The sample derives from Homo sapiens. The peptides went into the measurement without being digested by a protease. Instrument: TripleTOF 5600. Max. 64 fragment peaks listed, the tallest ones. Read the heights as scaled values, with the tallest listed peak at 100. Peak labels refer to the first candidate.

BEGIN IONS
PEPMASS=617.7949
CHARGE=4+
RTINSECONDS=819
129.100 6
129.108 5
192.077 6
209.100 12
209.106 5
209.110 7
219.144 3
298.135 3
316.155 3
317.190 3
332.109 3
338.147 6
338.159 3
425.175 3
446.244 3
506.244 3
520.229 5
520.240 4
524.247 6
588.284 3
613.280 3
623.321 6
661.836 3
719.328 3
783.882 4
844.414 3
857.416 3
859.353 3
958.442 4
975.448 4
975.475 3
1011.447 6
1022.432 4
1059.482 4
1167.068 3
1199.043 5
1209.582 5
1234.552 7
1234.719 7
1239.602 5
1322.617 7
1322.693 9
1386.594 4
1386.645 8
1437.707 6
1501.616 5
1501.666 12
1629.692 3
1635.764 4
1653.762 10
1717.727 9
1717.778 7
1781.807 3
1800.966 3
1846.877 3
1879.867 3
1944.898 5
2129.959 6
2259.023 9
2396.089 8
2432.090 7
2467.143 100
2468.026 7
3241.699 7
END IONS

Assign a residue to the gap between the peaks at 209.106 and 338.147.
Between the peaks lies a gap of 129.041, matching glutamate (E), for which the residue mass is 129.043.

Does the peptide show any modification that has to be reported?
Yes - oxidation on M17.

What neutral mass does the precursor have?
2467.150 Da. Working: subtract the proton mass 1.00728 from the m/z, then multiply by 4.

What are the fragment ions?
446.244  y3 +RRD
520.240  y8 2+
1239.602  y10 +SL
1386.645  y11 +F
1501.666  y12 +D
1717.727  y14 +SE
1944.898  y16 +VK
1199.043  y20 2+
209.106  b2 +AH
338.147  b3 +E
425.175  b4 +S
524.247  b5 +V
623.321  b6 +V
1022.432  y8-NH3
506.244  b5-H2O
613.280  p-H2O 4+
332.109  internal SED

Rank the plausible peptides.
- AHESVVKSEDFSLPAYM[+15.9949]DRRD	0.99

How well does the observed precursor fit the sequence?
m/z calculated: 617.7932. Resulting error: +2.7 ppm.

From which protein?
Cytochrome c oxidase subunit 4 isoform 1, mitochondrial (COX4I1, P13073), residues 23 to 43.